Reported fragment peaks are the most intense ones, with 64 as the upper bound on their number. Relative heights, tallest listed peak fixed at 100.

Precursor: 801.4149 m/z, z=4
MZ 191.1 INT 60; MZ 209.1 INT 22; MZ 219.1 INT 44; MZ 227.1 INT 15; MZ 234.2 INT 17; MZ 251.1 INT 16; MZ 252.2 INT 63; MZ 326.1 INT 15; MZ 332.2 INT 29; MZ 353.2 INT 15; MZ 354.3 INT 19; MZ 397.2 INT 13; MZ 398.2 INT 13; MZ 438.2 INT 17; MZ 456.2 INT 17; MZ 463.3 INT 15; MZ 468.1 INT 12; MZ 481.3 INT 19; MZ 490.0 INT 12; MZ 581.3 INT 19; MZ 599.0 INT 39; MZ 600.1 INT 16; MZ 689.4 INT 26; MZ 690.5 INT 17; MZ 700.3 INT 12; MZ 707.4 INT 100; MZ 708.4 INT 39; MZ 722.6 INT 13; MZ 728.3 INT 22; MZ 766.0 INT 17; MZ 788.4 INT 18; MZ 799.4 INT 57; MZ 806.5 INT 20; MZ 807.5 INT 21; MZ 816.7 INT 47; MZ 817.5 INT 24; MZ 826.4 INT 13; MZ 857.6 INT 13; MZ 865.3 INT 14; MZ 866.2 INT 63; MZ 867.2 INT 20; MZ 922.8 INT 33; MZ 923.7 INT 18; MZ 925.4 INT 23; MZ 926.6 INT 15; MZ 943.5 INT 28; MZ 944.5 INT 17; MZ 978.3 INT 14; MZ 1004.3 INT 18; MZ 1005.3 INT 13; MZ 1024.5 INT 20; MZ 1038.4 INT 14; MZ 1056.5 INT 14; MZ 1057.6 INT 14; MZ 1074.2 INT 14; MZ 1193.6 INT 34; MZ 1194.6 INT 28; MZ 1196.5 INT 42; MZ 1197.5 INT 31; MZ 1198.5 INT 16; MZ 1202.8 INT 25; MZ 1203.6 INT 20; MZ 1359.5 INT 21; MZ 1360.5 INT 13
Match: AFLMQHAPANDYLVTSHIHLHVPEGATPK(+8)
ID confidence: 99%
Mods: a heavy SILAC label on K29; Calculated monoisotopic mass: 3201.6273 Da; Error: +1.0 ppm; Intensity explained: 71%; Taxon: Homo sapiens
Explained peaks:
191.1: a2
219.1: b2
234.2: y2-H2O
252.2: y2
332.2: b3
353.2: y3
354.3: y7^2
463.3: b4 or y5-H2O
481.3: y5
599.0: b11^2
707.4: y7
708.4: y7+i
722.6: y13^2
728.3: b6
766.0: y14^2
788.4: y8-H2O
799.4: b7
806.5: y8
807.5: y15-H2O^2
816.7: y15^2
866.2: y16^2
922.8: y17^2
925.4: y9-H2O
926.6: y9-H2O+i
943.5: y9
944.5: y9+i
1004.3: y18^2
1056.5: y10
1074.2: b19^2
1193.6: y11
1194.6: y11+i
1196.5: b11
1197.5: b11+i
1202.8: y22^2
1359.5: b12
1360.5: b12+i

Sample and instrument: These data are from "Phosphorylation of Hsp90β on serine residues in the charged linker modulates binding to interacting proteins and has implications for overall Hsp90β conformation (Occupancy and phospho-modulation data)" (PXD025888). The material is from Homo sapiens. Instrument = Orbitrap Fusion. Low-resolution MS/MS; allow 0.5 m/z on fragment masses.